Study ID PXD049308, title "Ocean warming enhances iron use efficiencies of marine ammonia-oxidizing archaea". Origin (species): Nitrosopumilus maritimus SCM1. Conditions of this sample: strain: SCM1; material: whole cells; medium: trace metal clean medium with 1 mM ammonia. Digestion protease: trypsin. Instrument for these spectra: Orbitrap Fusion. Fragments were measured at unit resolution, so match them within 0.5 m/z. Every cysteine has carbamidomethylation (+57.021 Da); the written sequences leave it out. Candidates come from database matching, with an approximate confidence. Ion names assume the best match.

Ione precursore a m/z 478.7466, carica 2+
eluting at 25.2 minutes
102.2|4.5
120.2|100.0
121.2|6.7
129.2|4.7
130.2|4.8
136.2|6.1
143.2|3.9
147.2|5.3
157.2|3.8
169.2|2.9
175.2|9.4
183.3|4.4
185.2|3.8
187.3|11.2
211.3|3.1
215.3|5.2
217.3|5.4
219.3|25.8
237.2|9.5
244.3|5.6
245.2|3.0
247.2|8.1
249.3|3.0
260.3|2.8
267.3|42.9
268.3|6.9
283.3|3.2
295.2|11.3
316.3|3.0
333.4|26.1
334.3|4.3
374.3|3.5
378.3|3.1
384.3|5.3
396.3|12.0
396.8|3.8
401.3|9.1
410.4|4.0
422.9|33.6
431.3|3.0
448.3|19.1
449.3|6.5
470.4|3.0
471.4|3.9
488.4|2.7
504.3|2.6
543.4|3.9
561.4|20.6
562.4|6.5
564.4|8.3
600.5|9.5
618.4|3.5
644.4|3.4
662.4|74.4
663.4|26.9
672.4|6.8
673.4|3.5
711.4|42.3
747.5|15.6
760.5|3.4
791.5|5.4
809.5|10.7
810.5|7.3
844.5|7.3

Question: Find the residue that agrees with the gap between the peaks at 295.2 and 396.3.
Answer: The difference is 101.1, which corresponds to threonine (T), residue mass 101.0.

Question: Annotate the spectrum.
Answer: 175.2 y1+, 333.4 y3+, 448.3 y4+, 561.4 y5+, 662.4 y6+, 809.5 y7+, 295.2 b2+, 396.3 b3+, 157.2 y1-H2O+, 215.3 y2-NH3+, 316.3 y3-NH3+, 431.3 y4-NH3+, 543.4 y5-H2O+, 644.4 y6-H2O+, 791.5 y7-H2O+, 378.3 b3-H2O+, 267.3 a2+, 449.3 y4+ iso1, 562.4 y5+ iso1, 663.4 y6+ iso1, 810.5 y7+ iso1

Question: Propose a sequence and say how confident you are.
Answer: {"FFTLDTGR": "99%"}

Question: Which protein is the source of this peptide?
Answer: Adenosine 5'-phosphosulfate reductase (Nmar_0049, A9A540), residues 60 to 67.

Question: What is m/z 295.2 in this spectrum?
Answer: m/z 295.2 = b2+; the first 2 residues (FF), charge 1+.